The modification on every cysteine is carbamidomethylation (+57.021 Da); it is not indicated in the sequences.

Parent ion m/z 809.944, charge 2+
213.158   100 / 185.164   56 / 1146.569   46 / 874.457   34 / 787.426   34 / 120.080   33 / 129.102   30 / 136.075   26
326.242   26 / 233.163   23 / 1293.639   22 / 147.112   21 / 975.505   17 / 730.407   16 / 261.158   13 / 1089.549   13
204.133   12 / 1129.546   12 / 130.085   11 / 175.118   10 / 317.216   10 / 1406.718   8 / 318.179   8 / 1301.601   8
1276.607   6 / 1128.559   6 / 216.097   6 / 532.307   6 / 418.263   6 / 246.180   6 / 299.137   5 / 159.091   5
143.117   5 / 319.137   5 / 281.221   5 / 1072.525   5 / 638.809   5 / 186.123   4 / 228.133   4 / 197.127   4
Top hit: LVLFGNTSGPTNTAVK
Confidence: 0.99
Alternative assignments: none
Modified residues: none
Formula: C72H119N19O23
Backbone bonds with an ion: 13 of 15
Source protein: PDEase domain-containing protein (PHATRDRAFT_bd1656, B7S419)
Protein positions: 216-231
Protein's organism: Phaeodactylum tricornutum
Measured neutral mass: 1617.873 Da
Residues whose order the peaks leave open: L1-V2, P10-T11
Ion assignments:
147.112 y1
246.180 y2
317.216 y3
418.263 y4
532.307 y5
730.407 y7
787.426 y8
874.457 y9
975.505 y10
1089.549 y11
1146.569 y12
1293.639 y13
1406.718 y14
213.158 b2
326.242 b3
129.102 y1-H2O
130.085 y1-NH3
1072.525 y11-NH3
1128.559 y12-H2O
1129.546 y12-NH3
1276.607 y13-NH3
638.809 y13-NH3 2+
185.164 a2
216.097 int(NT)
233.163 int(LF-CO)
261.158 int(LF)
318.179 int(LFG)
319.137 int(FGN)
120.080 F immonium

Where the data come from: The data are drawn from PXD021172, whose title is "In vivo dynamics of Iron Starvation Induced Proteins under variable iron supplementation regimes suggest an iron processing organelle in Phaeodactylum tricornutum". Sample source (organism): Phaeodactylum tricornutum. Sample details: material: cells. Digestion: trypsin. Source instrument: Q Exactive Plus.